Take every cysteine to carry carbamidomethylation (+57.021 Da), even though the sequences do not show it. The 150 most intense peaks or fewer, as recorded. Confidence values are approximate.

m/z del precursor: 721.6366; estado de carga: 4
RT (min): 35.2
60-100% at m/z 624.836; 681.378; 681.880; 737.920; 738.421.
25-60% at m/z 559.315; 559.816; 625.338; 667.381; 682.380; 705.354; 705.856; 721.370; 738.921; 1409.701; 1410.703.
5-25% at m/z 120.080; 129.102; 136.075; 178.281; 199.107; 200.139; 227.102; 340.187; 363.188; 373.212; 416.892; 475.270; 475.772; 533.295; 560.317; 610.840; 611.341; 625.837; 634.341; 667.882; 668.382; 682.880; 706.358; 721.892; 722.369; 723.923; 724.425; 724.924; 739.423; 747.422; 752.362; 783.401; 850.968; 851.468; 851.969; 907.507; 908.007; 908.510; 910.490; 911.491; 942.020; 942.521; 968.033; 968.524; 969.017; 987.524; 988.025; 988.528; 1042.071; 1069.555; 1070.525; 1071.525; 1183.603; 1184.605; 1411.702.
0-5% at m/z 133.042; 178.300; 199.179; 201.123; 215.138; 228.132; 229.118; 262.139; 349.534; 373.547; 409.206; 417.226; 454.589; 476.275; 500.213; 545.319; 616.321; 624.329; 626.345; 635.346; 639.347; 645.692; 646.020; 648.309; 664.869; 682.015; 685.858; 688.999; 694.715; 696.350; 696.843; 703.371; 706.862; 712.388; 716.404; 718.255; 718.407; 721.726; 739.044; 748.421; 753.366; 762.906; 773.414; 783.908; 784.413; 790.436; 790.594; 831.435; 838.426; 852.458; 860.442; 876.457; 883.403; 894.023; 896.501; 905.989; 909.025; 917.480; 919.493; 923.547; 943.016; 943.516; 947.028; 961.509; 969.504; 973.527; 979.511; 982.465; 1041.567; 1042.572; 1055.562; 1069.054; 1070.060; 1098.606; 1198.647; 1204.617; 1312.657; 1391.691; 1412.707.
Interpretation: RRGPGGTLPGPAMLIPELCYLTGLTDK, probability 0.99
Modified residues: only the fixed ones | Chemical formula: C127H211N35O37S2 | Calculated monoisotopic mass: 2882.5147 Da | Error: +0.9 ppm | Explained intensity: 73% | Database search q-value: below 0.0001 | Organism: Mus musculus | Observed mass: 2882.517 Da | Order not fixed by the main ion series: R1-T7, L8-G10, G23-L24, D26-K27
Fragment matches: 129.102: y1-H2O; 133.042: imm. C(cam); 136.075: imm. Y; 199.107: internal PE-CO; 215.138: internal TL; 227.102: internal PE; 228.132: b7(3+); 262.139: y2; 340.187: internal IPE; 349.534: b11(3+); 363.188: y3; 373.212: b12(3+); 373.547: b12(3+) iso1; 416.892: b13(3+); 417.226: b13(3+) iso1; 454.589: b14(3+); 475.270: b10(2+); 475.772: b10(2+) iso1; 476.275: b10(2+) iso2; 533.295: y5; 559.315: b12(2+); 559.816: b12(2+) iso1; 560.317: b12(2+) iso2; 624.836: b13(2+); 625.338: b13(2+) iso1; 625.837: b13(2+) iso2; 626.345: b13(2+) iso3; 634.341: y6; 635.346: y6 iso1; 648.309: y11-NH3(2+); 681.378: b14(2+); 681.880: b14(2+) iso1; 682.380: b14(2+) iso2; 682.880: b14(2+) iso3; 696.350: y12-H2O(2+); 696.843: y12-NH3(2+); 705.354: y12(2+); 705.856: y12(2+) iso1; 706.358: y12(2+) iso2; 706.862: y12(2+) iso3; 737.920: b15(2+); 738.421: b15(2+) iso1; 738.921: b15(2+) iso2; 739.423: b15(2+) iso3; 747.422: y7; 748.421: y7 iso1; 850.968: b17(2+); 851.468: b17(2+) iso1; 851.969: b17(2+) iso2; 907.507: b18(2+); 908.007: b18(2+) iso1; 908.510: b18(2+) iso2; 910.490: y8; 911.491: y8 iso1; 987.524: b19(2+); 988.025: b19(2+) iso1; 988.528: b19(2+) iso2; 1069.054: b20(2+); 1069.555: b20(2+) iso1; 1070.060: b20(2+) iso2; 1070.525: y9; 1071.525: y9 iso1; 1183.603: y10; 1184.605: y10 iso1; 1312.657: y11; 1391.691: y12-H2O; 1409.701: y12; 1410.703: y12 iso1; 1411.702: y12 iso2; 1412.707: y12 iso3

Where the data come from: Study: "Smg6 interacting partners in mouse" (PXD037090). This one is from Mus musculus. Sample conditions: material: chromatoid body from testis; genotype: control (Smg6 floxed, Ngn3-Cre negative); extract: DDX4 immunoprecipitation (chromatoid body isolation). Proteolysis was carried out with trypsin. MS instrument: LTQ Orbitrap Elite | fragmentation: HCD.